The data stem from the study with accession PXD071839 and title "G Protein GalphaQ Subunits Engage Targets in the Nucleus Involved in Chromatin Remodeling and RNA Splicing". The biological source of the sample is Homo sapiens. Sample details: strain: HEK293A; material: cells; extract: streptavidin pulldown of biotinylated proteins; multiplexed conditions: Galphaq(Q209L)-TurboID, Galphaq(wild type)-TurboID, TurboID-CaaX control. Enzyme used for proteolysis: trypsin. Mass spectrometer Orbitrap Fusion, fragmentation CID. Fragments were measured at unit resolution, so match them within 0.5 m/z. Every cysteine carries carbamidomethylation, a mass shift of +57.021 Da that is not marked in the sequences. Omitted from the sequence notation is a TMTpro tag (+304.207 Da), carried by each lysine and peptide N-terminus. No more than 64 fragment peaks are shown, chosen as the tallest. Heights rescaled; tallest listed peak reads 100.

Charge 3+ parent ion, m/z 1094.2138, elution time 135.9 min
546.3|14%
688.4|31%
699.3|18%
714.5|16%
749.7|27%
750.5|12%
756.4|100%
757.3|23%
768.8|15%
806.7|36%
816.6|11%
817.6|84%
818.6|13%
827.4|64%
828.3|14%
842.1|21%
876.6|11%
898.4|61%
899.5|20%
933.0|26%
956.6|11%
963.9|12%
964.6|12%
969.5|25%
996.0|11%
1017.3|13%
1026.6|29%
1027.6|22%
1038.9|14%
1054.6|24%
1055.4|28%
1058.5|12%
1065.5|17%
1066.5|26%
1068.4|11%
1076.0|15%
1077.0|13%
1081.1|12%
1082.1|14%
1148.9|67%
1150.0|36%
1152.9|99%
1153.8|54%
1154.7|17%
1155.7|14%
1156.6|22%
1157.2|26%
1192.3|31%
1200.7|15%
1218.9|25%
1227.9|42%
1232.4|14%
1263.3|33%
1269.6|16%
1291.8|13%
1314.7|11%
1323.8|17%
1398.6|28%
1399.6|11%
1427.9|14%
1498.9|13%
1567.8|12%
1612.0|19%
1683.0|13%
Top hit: GLAAAEPTANGGLALASIEDQGAAAGGYCGSR, 99%
Modifications: only the fixed ones | Elemental formula: C131[13C]7H223N39[15N]2O49S | Precursor mass error: +2.5 ppm | Bonds covered: 17 of 31 | Protein: Neutral amino acid transporter B(0) (SLC1A5, Q15758) | Protein positions: 11-42 | Taxon: Homo sapiens | Order not shown by the fragments: G1-A3, P7-N10, S17-I18, D20-Q21, G27-R32
Peak labels: 546.3 (b3+); 688.4 (b5+); 699.3 (y6+); 756.4 (y7+); 757.3 (y7+ M+1); 806.7 (b15++); 817.6 (b6+); 818.6 (b6+ M+1); 827.4 (y8+); 828.3 (y8+ M+1); 842.1 (b16++); 876.6 (b17-H2O++); 898.4 (y9+); 899.5 (y9+ M+1); 933.0 (b18-H2O++); 969.5 (y10+); 1026.6 (y11+); 1027.6 (y11+ M+1); 1156.6 (b22++); 1192.3 (b23++); 1200.7 (b10+); 1218.9 (b24-H2O++); 1227.9 (b24++); 1263.3 (b25++); 1269.6 (y13+); 1291.8 (b26++); 1314.7 (b12+); 1323.8 (y28-H2O++); 1398.6 (y14+); 1399.6 (y14+ M+1); 1427.9 (b13+); 1498.9 (b14+); 1612.0 (b15+); 1683.0 (b16+)